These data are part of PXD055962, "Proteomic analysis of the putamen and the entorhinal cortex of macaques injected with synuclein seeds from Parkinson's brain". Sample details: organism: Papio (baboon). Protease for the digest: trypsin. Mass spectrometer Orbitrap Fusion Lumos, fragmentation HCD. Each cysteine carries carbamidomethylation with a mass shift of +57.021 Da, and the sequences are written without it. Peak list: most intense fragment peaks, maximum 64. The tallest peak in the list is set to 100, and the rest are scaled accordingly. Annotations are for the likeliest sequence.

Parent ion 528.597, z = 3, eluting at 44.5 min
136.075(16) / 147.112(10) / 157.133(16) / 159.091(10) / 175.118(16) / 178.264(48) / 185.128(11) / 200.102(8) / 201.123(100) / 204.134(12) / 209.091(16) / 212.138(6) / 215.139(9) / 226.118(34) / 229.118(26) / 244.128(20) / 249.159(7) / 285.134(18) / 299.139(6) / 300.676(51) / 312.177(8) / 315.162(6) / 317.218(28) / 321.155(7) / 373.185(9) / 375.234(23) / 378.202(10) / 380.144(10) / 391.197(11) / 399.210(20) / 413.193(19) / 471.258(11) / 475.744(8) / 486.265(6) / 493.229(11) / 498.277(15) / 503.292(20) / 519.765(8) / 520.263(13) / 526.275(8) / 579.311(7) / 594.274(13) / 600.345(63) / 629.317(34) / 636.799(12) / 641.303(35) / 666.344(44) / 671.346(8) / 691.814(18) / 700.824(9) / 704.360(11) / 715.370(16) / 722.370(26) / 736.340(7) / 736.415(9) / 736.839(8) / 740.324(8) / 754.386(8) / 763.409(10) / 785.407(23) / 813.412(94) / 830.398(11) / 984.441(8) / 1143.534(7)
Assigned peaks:
y1 +R 175.118
y3 +SI 375.234
y4 +Q 503.292
y5 +P 600.345
y5++ 300.676
y6 +D 715.370
y7 +D 830.398
b2 +FH 285.134
b3 +Q 413.193
b4 +L 526.275
b5 +D 641.303
b5++ 321.155
b6 +I 754.386
b8 +DD 984.441
y4-NH3 486.265
a4 498.277
Possible identities:
- FHQLDIDDPQSIR | 0.99
Modified residues: none
Explained intensity: 27%
Bonds covered: 10 of 12
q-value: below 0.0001
Protein match: Carbonyl reductase [NADPH] 1 (CBR1, A0A8I5MZG4)
Order taken from the database: F1-H2, S11-I12
Likely interfering peptide: DKFSFDLGK/2 at m/z 528.77, with y1 147.112, y2 204.134, b2 244.128, y3 317.218, b3 391.197, y5 579.311, y6 666.344, b6 740.324, y7 813.412